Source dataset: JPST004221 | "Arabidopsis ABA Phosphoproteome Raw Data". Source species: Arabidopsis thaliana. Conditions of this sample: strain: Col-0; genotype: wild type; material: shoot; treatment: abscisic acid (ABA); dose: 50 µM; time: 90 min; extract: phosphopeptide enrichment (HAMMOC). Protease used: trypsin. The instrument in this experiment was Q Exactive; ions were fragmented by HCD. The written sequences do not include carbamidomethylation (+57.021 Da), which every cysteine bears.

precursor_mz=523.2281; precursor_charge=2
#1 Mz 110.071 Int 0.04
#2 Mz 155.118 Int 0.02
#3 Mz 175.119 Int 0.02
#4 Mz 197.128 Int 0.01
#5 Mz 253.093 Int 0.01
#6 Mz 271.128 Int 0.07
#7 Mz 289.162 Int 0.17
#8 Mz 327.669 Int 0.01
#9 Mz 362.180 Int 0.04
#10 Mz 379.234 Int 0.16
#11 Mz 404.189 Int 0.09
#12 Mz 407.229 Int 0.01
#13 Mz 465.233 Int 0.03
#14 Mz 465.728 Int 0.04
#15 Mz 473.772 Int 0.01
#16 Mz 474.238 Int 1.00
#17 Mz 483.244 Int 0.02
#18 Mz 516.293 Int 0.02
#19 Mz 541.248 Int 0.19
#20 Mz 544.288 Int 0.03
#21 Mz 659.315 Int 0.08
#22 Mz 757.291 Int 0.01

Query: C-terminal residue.
R, arginine.

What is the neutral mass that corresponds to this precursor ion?
From (m/z − 1.00728) × 2 we get 1044.442 Da.

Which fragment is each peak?
175.12 y1, 289.16 y2, 404.19 y3, 541.25 y4, 271.13 y4++, 327.67 y5++, 757.29 b6, 362.18 y6-H3PO4++, 407.23 b4-H3PO4, 544.29 b5-H3PO4, 659.32 b6-H3PO4, 197.13 a2, 474.24 parent-H3PO4++, 253.09 internal HD, 110.07 immonium H

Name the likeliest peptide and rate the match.
[Gln->pyro-Glu]-QLS[Phospho]IHDNR
Conf.: 99%

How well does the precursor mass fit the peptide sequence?
The theoretical value, m/z 523.2268, yields a relative error of +2.6 ppm.